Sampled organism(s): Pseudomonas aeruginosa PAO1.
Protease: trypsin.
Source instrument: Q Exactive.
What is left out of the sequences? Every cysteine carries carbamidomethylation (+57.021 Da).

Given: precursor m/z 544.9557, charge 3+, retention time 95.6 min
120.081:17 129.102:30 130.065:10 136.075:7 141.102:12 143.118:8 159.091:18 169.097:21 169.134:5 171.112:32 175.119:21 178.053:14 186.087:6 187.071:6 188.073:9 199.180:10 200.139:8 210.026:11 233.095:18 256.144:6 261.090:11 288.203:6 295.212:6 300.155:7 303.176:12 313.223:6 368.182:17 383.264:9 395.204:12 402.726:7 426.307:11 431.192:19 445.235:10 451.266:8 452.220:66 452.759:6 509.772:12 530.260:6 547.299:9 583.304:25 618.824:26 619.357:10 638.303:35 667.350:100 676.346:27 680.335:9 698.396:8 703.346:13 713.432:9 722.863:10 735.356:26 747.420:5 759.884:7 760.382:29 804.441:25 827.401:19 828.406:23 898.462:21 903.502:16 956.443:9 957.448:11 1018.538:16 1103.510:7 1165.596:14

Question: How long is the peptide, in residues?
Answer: The peptide is 14 residues long.

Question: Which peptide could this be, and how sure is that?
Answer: LGEPAFDVKECVLR
Assignment confidence: 90%

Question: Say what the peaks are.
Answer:
y11^2: 667.35
b2: 171.11
y13^2: 760.38
y5: 676.35
y10^2: 618.82
y6: 804.44
y9^2: 583.30
internal PA: 169.10
y1: 175.12
internal PAFD: 431.19
immonium F: 120.08
y7: 903.50
y8: 1018.54
y9: 1165.60
y8^2: 509.77
internal PA-28: 141.10
y12-18^2: 722.86
y11^3: 445.24
y4: 547.30
a2: 143.12
y6^2: 402.73
b3: 300.16
y2: 288.20
internal PAFDV: 530.26
internal GE: 187.07
Probable co-eluting peptide: AKLIGQGDDPWGGYR/3 at m/z 544.94, with b2 200.14, b3 313.22, y3 395.20, b4 426.31, y5 638.30, y6 735.36, b9 898.46